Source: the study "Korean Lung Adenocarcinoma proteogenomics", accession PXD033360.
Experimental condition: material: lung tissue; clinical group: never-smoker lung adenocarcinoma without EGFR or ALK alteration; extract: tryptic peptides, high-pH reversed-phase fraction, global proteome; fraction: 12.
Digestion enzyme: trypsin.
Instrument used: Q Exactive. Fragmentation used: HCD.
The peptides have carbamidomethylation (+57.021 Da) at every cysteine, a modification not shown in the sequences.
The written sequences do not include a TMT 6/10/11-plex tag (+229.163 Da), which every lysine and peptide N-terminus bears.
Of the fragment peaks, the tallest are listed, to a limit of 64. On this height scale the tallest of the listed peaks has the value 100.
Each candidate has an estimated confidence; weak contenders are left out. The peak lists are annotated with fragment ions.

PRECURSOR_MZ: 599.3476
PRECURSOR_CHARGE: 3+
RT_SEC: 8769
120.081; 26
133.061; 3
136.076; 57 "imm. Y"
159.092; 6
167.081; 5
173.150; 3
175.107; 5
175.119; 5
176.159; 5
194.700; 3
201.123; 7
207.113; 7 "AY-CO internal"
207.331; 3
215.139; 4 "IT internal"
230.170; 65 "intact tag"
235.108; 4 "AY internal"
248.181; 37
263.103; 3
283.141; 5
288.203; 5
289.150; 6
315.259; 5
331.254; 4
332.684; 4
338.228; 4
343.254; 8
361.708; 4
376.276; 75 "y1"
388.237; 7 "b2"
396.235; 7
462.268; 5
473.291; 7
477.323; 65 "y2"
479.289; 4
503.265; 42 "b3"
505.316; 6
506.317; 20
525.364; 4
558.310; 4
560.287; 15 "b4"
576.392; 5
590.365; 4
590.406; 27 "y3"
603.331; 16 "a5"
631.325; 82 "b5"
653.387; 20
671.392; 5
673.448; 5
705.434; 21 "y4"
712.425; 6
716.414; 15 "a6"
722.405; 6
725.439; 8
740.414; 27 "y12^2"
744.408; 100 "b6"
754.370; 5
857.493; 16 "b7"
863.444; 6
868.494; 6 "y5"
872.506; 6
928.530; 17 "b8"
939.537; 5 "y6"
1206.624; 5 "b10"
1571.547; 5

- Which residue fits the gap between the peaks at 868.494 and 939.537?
  A difference of 71.043 is observed; it matches alanine (A), residue mass 71.037.

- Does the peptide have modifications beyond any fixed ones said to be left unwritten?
  Yes, the following: deamidation on N3.

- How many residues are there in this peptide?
  Residue count: 13.

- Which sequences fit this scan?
  SAN[Deamidated]GAILAYDITK
Assignment confidence: 99%
Alternatives: nothing close